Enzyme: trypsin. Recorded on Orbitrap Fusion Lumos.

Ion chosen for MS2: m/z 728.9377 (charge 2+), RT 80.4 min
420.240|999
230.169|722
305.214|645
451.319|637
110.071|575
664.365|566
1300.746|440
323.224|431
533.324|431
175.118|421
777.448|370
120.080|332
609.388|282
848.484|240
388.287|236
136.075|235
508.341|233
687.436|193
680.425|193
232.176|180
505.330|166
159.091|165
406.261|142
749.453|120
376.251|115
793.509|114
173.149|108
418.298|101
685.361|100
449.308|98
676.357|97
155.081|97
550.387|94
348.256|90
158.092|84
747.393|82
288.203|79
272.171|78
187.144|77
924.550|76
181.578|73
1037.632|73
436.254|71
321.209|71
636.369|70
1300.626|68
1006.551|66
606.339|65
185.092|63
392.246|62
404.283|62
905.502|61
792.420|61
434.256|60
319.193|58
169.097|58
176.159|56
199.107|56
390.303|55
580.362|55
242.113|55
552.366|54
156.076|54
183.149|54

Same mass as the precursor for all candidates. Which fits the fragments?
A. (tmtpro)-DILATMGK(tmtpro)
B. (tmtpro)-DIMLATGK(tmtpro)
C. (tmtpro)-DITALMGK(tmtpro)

The answer is B.

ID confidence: 0.99
Ion assignments:
420.240 b1
305.214 intact tag
451.319 y1
664.365 b3
533.324 b2
777.448 b4
609.388 y3
848.484 b5
508.341 y2
680.425 y4
505.330 a2
749.453 a4
793.509 y5
924.550 y6
1037.632 y7
636.369 a3
1006.551 b7
392.246 a1